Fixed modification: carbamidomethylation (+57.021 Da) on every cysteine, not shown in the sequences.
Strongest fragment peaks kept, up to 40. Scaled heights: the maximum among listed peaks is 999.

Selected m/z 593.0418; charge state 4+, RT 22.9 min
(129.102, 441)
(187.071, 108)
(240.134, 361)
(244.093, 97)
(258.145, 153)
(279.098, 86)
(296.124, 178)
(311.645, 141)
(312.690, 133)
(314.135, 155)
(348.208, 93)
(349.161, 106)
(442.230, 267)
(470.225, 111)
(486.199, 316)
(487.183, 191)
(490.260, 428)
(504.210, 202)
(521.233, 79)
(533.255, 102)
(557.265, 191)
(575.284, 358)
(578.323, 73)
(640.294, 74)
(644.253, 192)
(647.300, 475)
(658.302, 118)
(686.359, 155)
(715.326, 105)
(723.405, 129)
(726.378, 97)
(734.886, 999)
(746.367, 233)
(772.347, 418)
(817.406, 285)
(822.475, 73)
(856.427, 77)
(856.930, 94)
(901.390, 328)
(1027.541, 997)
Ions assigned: y4 533.26, y5 +N 647.30, y6 +V 746.37, y7 +A 817.41, y9 +PI 1027.54, y10++ +K 578.32, y12++ +SE 686.36, y13++ +P 734.89, y13+++ 490.26, y16++ +GGE 856.43, b2 +KE 258.15, b4 +PD 470.23, b6 +ST 658.30, b7 +G 715.33, b8 +G 772.35, b9 +E 901.39, y1-H2O 129.10, y13-NH3++ 726.38, b2-H2O 240.13, b6-H2O 640.29, b7-H2O++ 349.16, a4 442.23, GE internal 187.07, NE internal 244.09, EPS-H2O internal 296.12, EPS internal 314.14, y16++ 13C 856.93
Proposed sequence: KEPDSTGGEPSEKPIAVNEQEK
Posterior probability: 0.99
Modified residues: none | Elemental formula: C99H161N27O40 | Explained intensity: 76% | Backbone bonds with an ion: 13 of 21 | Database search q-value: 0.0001 | Species: Pisum sativum | Measured neutral mass: 2368.138 Da | Order not fixed by the main ion series: K1-E2, P3-D4, S5-T6, S11-E12, P14-I15, E19-K22

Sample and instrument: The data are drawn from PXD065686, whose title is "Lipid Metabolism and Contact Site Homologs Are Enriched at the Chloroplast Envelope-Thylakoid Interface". The origin of the sample is Lathyrus oleraceus. The sample: material: chloroplast membrane fraction; extract: sucrose gradient membrane fraction, in-gel tryptic digest. Proteins were cut into peptides with trypsin. Data acquired on Orbitrap Eclipse.